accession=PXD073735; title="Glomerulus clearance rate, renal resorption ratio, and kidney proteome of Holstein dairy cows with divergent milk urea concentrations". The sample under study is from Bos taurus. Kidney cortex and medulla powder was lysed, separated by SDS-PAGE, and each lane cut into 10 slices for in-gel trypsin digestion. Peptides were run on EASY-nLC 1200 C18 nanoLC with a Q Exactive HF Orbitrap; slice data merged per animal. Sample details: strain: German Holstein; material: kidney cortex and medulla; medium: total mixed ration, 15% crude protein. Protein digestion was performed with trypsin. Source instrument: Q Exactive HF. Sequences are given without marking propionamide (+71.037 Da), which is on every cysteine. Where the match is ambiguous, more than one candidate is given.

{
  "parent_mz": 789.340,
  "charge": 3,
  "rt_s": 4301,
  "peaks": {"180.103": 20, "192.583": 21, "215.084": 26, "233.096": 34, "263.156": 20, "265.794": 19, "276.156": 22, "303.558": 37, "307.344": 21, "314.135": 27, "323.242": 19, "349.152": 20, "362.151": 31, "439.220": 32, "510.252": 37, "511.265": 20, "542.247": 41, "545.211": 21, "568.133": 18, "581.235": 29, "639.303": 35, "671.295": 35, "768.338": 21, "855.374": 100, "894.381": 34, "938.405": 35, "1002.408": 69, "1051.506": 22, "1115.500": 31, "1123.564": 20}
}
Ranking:
1. MTFSNPSELDELM(ox)SEEAYEK (99%)
Molecular formula: C100H152N22O40S2 | Calculated monoisotopic mass: 2364.9978 Da | Matched intensity: 68% | Bond coverage: 11 of 19 | Order not shown by the fragments: M1-T2, F3-N5, P6-E8, L9-E11, E19-K20
Fragment matches: b2-H2O 215.084, b2 233.096, y2 276.156, internal PSE 314.135, internal FSN 349.152, b3-H2O 362.151, y3 439.220, y4 510.252, internal PSELD 542.247, b5 581.235, y5 639.303, y6 768.338, y7 855.374, b8 894.381, y8-CH4SO 938.405, y8 1002.408, y9 1115.500